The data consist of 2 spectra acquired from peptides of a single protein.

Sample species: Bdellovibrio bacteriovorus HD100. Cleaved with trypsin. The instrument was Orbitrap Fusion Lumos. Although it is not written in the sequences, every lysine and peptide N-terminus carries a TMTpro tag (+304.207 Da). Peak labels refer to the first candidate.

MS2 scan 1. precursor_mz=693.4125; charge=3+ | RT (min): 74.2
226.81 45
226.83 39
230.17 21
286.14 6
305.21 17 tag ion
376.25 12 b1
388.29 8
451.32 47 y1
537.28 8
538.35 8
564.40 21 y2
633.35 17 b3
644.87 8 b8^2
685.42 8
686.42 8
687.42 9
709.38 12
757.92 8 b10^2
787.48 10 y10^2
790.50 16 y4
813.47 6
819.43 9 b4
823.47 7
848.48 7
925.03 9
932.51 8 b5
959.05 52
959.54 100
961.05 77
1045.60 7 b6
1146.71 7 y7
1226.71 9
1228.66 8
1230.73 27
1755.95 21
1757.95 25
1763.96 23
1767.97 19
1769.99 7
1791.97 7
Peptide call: AEQWLLSRPEIK
Probability: 99%

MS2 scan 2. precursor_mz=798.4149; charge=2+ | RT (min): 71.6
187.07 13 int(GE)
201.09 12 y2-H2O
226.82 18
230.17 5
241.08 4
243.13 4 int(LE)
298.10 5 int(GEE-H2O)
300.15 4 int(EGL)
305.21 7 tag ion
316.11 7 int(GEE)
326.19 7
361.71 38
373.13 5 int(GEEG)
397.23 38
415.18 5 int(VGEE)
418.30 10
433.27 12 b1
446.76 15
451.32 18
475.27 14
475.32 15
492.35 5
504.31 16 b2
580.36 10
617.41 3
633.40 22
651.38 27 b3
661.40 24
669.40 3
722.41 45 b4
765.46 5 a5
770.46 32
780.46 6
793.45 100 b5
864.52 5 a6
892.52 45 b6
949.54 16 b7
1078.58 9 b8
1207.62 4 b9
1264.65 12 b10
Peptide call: QAFAAVGEEGLEA
Probability: 99%

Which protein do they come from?
Acriflavin resistance protein (acrD, Q6MP63).

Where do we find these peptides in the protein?
AEQWLLSRPEIK (587-598), QAFAAVGEEGLEA (1038-1050).

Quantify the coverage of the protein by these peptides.
25 out of 1050 residues (2%).